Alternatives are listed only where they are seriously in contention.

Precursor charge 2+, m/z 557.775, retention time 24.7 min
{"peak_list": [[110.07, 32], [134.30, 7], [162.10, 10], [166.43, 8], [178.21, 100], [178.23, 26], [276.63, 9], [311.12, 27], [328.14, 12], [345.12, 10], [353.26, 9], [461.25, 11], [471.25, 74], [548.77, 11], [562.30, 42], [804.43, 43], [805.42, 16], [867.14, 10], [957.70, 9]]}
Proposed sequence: [Acetyl]-MHK[GG]TASQR
Posterior probability: 99%
Elemental formula: C44H75N17O15S | Matched intensity: 51% | Taxon: Homo sapiens | Measured neutral mass: 1113.535 Da | Order not fixed by the main ion series: A5-R8
Peaks accounted for:
- 461.25: y4
- 562.30: y5
- 804.43: y6
- 471.25: y7^2+
- 311.12: b2
- 548.77: precursor-H2O^2+
- 110.07: imm(H)

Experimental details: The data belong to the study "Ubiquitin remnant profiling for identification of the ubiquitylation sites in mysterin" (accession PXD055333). The origin of the sample is Homo sapiens. Sample details: strain: HEK293T; material: cells; genotype: mysterin ATPase mutant (K2426A/K2775A) overexpression; extract: K-ε-GG ubiquitin remnant peptide enrichment. Enzyme used for proteolysis: trypsin. Measured on Orbitrap Fusion Lumos (HCD).